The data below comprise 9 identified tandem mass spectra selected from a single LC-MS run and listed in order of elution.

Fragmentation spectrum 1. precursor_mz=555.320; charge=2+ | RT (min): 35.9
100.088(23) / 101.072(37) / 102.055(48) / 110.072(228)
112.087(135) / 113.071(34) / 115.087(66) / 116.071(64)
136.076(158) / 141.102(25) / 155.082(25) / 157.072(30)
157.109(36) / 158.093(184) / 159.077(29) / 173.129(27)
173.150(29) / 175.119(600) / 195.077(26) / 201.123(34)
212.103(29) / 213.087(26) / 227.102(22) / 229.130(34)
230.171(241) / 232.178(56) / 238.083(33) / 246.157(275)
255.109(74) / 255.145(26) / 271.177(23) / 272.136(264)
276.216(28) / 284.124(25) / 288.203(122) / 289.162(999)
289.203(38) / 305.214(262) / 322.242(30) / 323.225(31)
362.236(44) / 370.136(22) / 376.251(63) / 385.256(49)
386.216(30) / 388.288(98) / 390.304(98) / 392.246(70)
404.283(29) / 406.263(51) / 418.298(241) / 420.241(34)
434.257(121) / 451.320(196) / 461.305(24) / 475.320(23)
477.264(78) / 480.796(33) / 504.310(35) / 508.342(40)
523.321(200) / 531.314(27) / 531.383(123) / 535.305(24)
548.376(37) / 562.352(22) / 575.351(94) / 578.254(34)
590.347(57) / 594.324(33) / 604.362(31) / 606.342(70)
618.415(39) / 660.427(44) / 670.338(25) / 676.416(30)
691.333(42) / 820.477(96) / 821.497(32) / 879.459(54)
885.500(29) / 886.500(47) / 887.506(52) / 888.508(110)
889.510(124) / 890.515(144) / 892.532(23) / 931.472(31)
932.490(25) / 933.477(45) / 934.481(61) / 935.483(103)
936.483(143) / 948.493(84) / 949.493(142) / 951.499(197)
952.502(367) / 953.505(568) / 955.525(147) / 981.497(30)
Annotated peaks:
ion	m/z
y1 +R	175.119
y2 +N	289.162
y5 +SSD	578.254
y6 +L	691.333
b1 +[TMTpro]-L	418.298
b2 +L	531.383
b3 +S	618.415
b5 +SD	820.477
y1-H2O	157.109
y1-NH3	158.093
y2-NH3	272.136
a1	390.304
immonium R-NH3	112.087
whole tag	305.214
Shortlist:
#1 [TMTpro]-LLSSDNR at M+1 [90%]
Calculated monoisotopic mass: 1107.6209 Da
Backbone bonds with an ion: 5 of 6
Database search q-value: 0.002
Observed mass: 1108.625 Da (M+1 peak)
Order taken from the database: S4-D5

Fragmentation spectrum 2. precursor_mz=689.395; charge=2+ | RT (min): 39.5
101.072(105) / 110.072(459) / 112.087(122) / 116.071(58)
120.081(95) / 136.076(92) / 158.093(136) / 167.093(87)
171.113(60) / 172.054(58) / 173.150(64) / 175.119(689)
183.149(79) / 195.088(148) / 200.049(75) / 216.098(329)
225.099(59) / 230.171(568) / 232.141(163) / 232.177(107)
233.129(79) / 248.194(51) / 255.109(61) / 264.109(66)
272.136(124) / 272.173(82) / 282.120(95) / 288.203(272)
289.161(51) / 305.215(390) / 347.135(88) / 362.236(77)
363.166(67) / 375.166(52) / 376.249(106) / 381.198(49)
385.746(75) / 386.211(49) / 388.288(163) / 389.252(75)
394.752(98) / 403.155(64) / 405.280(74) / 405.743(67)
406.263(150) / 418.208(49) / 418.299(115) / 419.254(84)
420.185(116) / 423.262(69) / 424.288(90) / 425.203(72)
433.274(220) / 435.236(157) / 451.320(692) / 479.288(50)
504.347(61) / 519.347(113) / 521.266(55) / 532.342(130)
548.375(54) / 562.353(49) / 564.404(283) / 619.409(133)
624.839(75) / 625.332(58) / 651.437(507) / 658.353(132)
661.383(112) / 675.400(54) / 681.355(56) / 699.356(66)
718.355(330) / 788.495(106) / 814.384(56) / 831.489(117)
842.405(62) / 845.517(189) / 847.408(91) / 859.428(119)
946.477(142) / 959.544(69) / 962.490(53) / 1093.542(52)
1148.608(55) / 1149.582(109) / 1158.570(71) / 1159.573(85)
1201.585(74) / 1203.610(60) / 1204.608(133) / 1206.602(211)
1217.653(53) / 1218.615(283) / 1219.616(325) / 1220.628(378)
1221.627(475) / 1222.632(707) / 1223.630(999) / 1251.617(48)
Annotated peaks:
ion	m/z
y1 +K[TMTpro]	451.320
y2 +I	564.404
y3 +S	651.437
y4 +H	788.495
y5 +G	845.517
y5^2	423.262
b2 +TN	216.098
b3 +F	363.166
b4 +G	420.185
b8	814.384
immonium H	110.072
immonium F	120.081
whole tag	305.215
Shortlist:
#1 TNFGIGHSIK[TMTpro] [99%]
Calculated monoisotopic mass: 1376.7737 Da
Backbone bonds with an ion: 8 of 9
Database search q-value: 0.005
Observed mass: 1376.775 Da
Order taken from the database: T1-N2

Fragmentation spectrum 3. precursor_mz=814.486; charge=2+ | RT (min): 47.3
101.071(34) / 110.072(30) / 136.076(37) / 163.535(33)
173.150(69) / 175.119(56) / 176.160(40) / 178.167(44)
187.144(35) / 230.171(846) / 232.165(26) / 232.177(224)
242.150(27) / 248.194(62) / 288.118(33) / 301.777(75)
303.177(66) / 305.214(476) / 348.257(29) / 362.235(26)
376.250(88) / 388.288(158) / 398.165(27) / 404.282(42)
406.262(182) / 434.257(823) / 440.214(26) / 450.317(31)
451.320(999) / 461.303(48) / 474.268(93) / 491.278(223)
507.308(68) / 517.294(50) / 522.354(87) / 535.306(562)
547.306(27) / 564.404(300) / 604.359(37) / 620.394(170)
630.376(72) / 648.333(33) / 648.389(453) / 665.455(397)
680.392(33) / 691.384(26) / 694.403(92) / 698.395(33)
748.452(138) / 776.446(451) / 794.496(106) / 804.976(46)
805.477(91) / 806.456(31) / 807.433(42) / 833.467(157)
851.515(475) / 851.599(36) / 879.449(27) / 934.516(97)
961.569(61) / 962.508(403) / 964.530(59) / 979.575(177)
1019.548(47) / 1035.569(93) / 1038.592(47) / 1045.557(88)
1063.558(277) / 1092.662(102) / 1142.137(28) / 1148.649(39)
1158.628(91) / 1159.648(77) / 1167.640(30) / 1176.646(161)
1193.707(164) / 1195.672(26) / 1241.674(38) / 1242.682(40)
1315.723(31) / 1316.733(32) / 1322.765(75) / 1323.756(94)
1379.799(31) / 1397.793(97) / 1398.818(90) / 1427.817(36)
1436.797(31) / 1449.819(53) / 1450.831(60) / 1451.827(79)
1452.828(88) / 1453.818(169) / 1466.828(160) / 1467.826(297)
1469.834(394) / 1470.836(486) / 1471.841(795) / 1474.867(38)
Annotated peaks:
ion	m/z
y1 +K[TMTpro]	451.320
y2 +L	564.404
y3 +T	665.455
y4 +E	794.496
y5 +G	851.515
y6 +Q	979.575
y7 +L	1092.662
y8 +T	1193.707
b1 +[TMTpro]-E	434.257
b2 +T	535.306
b3 +L	648.389
b4 +Q	776.446
b5 +G	833.467
b6 +E	962.508
b7 +T	1063.558
b8 +L	1176.646
y6-H2O	961.569
b2-H2O	517.294
b3-H2O	630.376
b7-H2O	1045.557
b8-H2O	1158.628
a1	406.262
a2	507.308
a3	620.394
a4	748.452
a6	934.516
a7	1035.569
a8	1148.649
precursor-H2O^2	804.976
precursor-NH3^2	805.477
int. LQ	242.150
int. GET	288.118
immonium Q	101.071
whole tag	305.214
Shortlist:
#1 [TMTpro]-ETLQGETLK[TMTpro] at M+1 [99%]
Calculated monoisotopic mass: 1625.9485 Da
Backbone bonds with an ion: 8 of 8
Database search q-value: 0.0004
Observed mass: 1626.957 Da (M+1 peak)
Order taken from the database: none

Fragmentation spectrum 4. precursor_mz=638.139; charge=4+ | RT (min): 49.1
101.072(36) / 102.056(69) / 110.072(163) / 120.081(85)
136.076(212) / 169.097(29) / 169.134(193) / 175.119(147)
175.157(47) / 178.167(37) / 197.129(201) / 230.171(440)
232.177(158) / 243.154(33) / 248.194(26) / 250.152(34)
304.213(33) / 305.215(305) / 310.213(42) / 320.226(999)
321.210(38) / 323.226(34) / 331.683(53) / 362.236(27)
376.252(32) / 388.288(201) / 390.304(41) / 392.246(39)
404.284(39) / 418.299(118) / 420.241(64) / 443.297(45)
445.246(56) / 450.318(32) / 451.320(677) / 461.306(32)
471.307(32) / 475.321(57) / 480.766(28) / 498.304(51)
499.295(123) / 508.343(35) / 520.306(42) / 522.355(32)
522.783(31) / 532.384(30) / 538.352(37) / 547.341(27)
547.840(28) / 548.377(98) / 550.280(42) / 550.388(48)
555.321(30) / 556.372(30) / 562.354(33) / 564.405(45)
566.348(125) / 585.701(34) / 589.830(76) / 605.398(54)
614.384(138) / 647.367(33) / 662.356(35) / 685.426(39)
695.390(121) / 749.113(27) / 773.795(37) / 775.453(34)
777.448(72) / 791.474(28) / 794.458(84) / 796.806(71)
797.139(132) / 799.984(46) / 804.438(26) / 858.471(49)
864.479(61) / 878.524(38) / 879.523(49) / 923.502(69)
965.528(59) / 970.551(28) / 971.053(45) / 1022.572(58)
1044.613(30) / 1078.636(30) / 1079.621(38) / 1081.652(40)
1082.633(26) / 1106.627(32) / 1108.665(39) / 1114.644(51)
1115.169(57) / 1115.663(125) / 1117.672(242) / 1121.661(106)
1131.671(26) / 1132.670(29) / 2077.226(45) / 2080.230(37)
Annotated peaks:
ion	m/z
y1 +K[TMTpro]	451.320
y2 +D	566.348
y3 +E	695.390
y4 +V	794.458
y5 +E	923.502
y6 +V	1022.572
b3^2 +[TMTpro]-K[TMTpro]EE	498.304
b4^2 +V	547.840
b7^3 +K[TMTpro]VE	585.701
b10-H2O	2080.230
immonium E	102.056
whole tag	305.215
Shortlist:
#1 [TMTpro]-K[TMTpro]EEVK[TMTpro]VEVEDK[TMTpro] at M+1 [99%]
Calculated monoisotopic mass: 2547.5266 Da
Backbone bonds with an ion: 8 of 10
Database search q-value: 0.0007
Observed mass: 2548.527 Da (M+1 peak)
Order taken from the database: K1-E3

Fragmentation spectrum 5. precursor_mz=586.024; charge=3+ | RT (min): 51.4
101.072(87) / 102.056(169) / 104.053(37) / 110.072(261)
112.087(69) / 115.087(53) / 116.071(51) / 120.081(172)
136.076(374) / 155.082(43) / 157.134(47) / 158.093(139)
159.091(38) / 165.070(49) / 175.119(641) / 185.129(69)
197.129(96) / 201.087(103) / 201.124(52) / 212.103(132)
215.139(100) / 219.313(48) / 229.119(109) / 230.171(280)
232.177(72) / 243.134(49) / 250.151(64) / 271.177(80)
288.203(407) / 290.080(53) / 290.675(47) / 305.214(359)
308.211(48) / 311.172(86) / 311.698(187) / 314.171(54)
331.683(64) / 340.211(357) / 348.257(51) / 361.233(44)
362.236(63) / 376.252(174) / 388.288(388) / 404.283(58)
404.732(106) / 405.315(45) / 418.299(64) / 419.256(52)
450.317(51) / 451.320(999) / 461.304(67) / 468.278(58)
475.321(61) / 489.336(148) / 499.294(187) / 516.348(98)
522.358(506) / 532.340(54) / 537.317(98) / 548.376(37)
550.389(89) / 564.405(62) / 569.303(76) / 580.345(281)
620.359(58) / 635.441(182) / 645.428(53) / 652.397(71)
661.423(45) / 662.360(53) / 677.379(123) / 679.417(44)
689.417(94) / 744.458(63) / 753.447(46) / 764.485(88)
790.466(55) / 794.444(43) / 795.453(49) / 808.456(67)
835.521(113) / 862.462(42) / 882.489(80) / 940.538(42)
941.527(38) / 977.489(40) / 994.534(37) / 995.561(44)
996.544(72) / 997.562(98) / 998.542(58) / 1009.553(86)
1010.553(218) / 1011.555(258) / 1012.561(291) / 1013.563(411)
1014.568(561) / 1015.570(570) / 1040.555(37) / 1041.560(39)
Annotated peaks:
ion	m/z
y1 +K[TMTpro]	451.320
y2 +A	522.358
y3 +L	635.441
y4 +E	764.485
y5 +A	835.521
b2 +M[Oxidation]K[TMTpro]	580.345
b2^2	290.675
b3 +V	679.417
b3^2	340.211
b4 +E	808.456
b4^2	404.732
b2-CH4SO	516.348
b4-CH4SO	744.458
int. EIA	314.171
int. K[TMTpro]VE	661.423
immonium E	102.056
immonium M	104.053
whole tag	305.214
Shortlist:
#1 M[Oxidation]K[TMTpro]VEIAELAK[TMTpro] [99%]
Calculated monoisotopic mass: 1755.0461 Da
Backbone bonds with an ion: 8 of 9
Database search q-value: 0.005
Observed mass: 1755.050 Da
Order taken from the database: M1-K2

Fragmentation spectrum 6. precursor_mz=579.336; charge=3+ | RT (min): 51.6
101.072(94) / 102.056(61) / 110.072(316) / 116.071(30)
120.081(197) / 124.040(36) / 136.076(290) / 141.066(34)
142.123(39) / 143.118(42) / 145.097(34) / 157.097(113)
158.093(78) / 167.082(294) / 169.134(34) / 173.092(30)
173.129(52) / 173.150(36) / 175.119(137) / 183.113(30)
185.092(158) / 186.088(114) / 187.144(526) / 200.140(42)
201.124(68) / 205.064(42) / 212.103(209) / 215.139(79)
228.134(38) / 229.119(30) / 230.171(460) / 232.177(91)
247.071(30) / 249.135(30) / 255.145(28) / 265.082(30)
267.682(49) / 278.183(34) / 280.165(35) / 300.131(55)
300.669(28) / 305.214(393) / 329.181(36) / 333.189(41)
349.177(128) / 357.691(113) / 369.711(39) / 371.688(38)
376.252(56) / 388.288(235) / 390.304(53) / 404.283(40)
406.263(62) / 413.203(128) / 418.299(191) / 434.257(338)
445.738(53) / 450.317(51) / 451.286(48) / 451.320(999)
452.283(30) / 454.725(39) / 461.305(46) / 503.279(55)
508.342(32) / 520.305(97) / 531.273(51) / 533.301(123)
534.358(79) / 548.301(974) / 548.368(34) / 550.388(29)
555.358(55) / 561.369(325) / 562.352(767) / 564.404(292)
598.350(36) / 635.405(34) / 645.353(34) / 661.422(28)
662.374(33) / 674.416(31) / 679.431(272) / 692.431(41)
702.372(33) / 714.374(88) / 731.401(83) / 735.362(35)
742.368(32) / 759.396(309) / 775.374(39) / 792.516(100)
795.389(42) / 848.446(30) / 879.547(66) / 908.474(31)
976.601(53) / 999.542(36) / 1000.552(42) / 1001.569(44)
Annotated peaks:
ion	m/z
y1 +K[TMTpro]	451.320
y2 +L	564.404
y3 +D	679.431
y4 +L	792.516
y5 +S	879.547
y6 +P	976.601
b1 +[TMTpro]-E	434.257
b2 +N	548.301
b3 +P	645.353
b4 +N	759.396
y3-H2O	661.422
b2-NH3	531.273
b4-NH3	742.368
a1	406.263
a2	520.305
a4	731.401
int. PSLD	413.203
immonium E	102.056
whole tag	305.214
Shortlist:
#1 [TMTpro]-ENPNPSLDLK[TMTpro] at M+1 [99%]
Calculated monoisotopic mass: 1733.9809 Da
Backbone bonds with an ion: 9 of 9
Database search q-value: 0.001
Observed mass: 1734.986 Da (M+1 peak)
Order taken from the database: none

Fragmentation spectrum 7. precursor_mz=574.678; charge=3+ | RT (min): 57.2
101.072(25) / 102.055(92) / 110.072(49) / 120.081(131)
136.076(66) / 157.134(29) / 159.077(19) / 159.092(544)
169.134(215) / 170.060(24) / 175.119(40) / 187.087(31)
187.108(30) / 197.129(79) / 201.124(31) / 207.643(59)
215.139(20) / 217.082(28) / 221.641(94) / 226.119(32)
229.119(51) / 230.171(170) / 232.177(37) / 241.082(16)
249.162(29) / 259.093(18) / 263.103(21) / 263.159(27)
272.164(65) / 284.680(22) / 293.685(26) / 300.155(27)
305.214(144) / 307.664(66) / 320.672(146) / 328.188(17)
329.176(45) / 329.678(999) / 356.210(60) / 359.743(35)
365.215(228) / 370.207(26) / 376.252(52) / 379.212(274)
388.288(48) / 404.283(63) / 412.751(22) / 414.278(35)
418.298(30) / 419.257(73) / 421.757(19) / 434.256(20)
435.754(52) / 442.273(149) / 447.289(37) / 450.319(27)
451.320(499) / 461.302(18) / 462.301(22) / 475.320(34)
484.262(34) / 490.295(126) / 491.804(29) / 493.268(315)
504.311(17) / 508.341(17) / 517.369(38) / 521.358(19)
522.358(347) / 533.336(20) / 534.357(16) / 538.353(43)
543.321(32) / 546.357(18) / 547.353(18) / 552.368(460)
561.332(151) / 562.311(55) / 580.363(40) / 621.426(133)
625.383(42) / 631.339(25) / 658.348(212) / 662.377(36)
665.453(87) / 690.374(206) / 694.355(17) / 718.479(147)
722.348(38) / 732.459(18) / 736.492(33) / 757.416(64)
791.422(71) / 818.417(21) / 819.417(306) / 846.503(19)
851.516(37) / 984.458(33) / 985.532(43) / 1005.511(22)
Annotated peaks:
ion	m/z
y1 +K[TMTpro]	451.320
y2 +T	552.368
y3 +I	665.453
y4 +A	736.492
y5 +D	851.516
b1 +[TMTpro]-H	442.273
b1^2	221.641
b2 +T	543.321
b2^2	272.164
b3 +D	658.348
b3^2	329.678
b4 +V	757.416
b4^2	379.212
b5^2 +L	435.754
b6 +D	985.532
b6^2	493.268
y2-H2O	534.357
y4-H2O	718.479
y4-H2O^2	359.743
b2-H2O^2	263.159
b3-H2O^2	320.672
b4-H2O^2	370.207
b6-H2O^2	484.262
a1	414.278
int. IT-H2O	197.129
int. LD-CO	201.124
int. IT	215.139
int. TD	217.082
int. LD	229.119
int. LDA	300.155
int. DVL	328.188
immonium H	110.072
whole tag	305.214
Shortlist:
#1 [TMTpro]-HTDVLDAITK[TMTpro] at M+1 [99%]
Calculated monoisotopic mass: 1720.0016 Da
Backbone bonds with an ion: 9 of 9
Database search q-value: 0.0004
Observed mass: 1721.012 Da (M+1 peak)
Order taken from the database: none

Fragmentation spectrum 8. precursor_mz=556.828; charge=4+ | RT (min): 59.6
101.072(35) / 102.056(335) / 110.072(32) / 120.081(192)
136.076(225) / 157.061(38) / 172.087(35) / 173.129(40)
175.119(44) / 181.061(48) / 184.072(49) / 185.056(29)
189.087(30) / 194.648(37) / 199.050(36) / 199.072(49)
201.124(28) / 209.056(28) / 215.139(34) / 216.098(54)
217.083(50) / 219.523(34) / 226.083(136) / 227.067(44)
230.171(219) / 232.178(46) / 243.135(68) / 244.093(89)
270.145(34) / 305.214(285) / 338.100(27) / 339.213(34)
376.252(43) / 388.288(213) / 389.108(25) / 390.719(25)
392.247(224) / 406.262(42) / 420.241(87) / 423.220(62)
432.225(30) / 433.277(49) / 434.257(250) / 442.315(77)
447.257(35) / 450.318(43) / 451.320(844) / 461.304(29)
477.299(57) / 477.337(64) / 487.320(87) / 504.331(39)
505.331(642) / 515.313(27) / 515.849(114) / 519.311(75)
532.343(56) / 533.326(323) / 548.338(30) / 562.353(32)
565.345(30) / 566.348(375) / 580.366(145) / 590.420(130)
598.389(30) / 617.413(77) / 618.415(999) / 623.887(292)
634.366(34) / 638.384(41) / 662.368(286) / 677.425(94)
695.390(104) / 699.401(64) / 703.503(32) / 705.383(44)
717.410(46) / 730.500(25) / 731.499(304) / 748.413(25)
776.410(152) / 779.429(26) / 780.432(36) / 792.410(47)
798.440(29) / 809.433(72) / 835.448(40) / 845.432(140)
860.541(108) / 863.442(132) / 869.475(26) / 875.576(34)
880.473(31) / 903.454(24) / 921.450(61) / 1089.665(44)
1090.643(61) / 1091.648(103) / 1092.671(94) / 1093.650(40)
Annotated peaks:
ion	m/z
y1 +K[TMTpro]	451.320
y2^2 +K[TMTpro]	442.315
y3^2 +F	515.849
y4^2 +E	580.366
y5^2 +S	623.887
b1 +[TMTpro]-E	434.257
b2 +V	533.326
b3 +E	662.368
b4 +N	776.410
b5 +S	863.442
b2-H2O	515.313
b5-H2O	845.432
a1	406.262
a2	505.331
a4	748.413
a5	835.448
immonium E	102.056
immonium F	120.081
whole tag	305.214
Shortlist:
#1 [TMTpro]-EVENSISEFK[TMTpro]K[TMTpro] at M+2 [99%]
Calculated monoisotopic mass: 2221.2776 Da
Backbone bonds with an ion: 10 of 10
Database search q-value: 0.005
Observed mass: 2223.283 Da (M+2 peak)
Order taken from the database: none

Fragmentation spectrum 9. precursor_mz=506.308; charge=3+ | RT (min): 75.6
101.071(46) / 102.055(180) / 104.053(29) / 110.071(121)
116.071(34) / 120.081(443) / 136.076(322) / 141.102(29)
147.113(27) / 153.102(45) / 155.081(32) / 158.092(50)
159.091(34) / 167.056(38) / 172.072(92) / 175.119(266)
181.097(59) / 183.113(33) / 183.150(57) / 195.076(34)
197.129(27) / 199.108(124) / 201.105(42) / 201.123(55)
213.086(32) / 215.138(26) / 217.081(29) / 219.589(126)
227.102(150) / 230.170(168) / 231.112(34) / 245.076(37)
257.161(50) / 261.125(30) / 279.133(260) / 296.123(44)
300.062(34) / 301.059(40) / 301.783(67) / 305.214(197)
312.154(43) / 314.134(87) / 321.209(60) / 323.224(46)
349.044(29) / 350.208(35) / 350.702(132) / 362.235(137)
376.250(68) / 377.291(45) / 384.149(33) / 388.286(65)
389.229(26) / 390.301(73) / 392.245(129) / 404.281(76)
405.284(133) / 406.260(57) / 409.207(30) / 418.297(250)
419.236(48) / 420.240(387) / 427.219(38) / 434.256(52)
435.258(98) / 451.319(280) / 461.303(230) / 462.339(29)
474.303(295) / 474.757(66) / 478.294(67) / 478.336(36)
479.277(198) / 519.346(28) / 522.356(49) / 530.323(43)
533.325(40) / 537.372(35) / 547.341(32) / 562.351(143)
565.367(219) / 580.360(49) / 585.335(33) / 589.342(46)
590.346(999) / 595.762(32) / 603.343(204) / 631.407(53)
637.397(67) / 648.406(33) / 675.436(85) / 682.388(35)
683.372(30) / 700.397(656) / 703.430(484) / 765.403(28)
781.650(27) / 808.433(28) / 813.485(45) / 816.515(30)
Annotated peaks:
ion	m/z
y1 +R	175.119
y4 +SLV	474.303
y5 +E	603.343
y6 +P	700.397
y6^2	350.702
y7 +L	813.485
b1 +[TMTpro]-G	362.235
b2 +V	461.303
b3 +E	590.346
b4 +L	703.430
b5 +L	816.515
y1-NH3	158.092
y2-NH3	257.161
y5-H2O	585.335
y6-H2O	682.388
y6-NH3	683.372
a3	562.351
a4	675.436
int. PES-H2O	296.123
int. PES	314.134
int. LPES	427.219
immonium E	102.055
whole tag	305.214
Shortlist:
#1 [TMTpro]-GVELLPESLVR at M+1 [99%]
Calculated monoisotopic mass: 1514.8993 Da
Backbone bonds with an ion: 8 of 10
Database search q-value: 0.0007
Observed mass: 1515.902 Da (M+1 peak)
Order taken from the database: S8-V10

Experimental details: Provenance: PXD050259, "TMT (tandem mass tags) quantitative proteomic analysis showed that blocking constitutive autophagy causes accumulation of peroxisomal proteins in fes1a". Organism of origin: Arabidopsis thaliana. Sample conditions: material: seedlings; medium: MS solid medium. The digestion used trypsin. The instrument was Q Exactive HF, and the fragmentation method was HCD.